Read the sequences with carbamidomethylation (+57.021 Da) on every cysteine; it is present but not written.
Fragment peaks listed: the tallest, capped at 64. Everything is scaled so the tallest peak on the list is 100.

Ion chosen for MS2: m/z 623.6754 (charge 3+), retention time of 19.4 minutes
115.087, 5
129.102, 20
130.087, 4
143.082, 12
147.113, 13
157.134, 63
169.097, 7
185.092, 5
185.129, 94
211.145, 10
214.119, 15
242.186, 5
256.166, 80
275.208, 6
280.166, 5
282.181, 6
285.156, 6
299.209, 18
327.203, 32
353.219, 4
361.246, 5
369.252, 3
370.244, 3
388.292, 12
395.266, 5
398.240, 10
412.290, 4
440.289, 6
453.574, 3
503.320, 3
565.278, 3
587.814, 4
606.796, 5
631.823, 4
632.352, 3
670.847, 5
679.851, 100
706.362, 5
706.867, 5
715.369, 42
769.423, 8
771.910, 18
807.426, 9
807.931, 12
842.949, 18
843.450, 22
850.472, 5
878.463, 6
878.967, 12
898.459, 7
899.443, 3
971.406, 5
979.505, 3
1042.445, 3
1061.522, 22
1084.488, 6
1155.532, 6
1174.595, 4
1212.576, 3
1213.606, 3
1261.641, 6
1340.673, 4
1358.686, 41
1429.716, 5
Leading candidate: LAAALAPSIYEHEDIKK [very strong]
Modified residues: none; Backbone bonds with an ion: 15 of 16; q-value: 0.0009; Precursor neutral mass: 1868.004 Da; Order not shown by the fragments: H12-E13
Fragment matches:
* 115.087 = AA-CO internal
* 129.102 = y1-H2O
* 130.087 = y1-NH3
* 143.082 = AA internal
* 147.113 = y1
* 157.134 = a2
* 169.097 = AP internal
* 185.092 = PS internal
* 185.129 = b2
* 214.119 = AAA internal
* 242.186 = IK internal
* 256.166 = b3
* 275.208 = y2
* 282.181 = LAP internal
* 299.209 = a4
* 327.203 = b4
* 353.219 = ALAP internal
* 388.292 = y3
* 412.290 = a5
* 440.289 = b5
* 503.320 = y4
* 587.814 = y9^2+
* 670.847 = y11-H2O^2+
* 679.851 = y11^2+
* 706.362 = y12-H2O^2+
* 706.867 = y12-H2O^2+ iso1
* 715.369 = y12^2+
* 769.423 = y6
* 771.910 = y13^2+
* 807.426 = y14^2+
* 807.931 = y14^2+ iso1
* 842.949 = y15^2+
* 843.450 = y15^2+ iso1
* 878.463 = y16^2+
* 878.967 = y16^2+ iso1
* 898.459 = y7
* 1061.522 = y8
* 1174.595 = y9
* 1261.641 = y10
* 1340.673 = y11-H2O
* 1358.686 = y11
* 1429.716 = y12

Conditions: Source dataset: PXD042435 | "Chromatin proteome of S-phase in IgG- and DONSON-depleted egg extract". Origin (species): Xenopus laevis. For digestion, trypsin was used. Instrument: Orbitrap Fusion Lumos.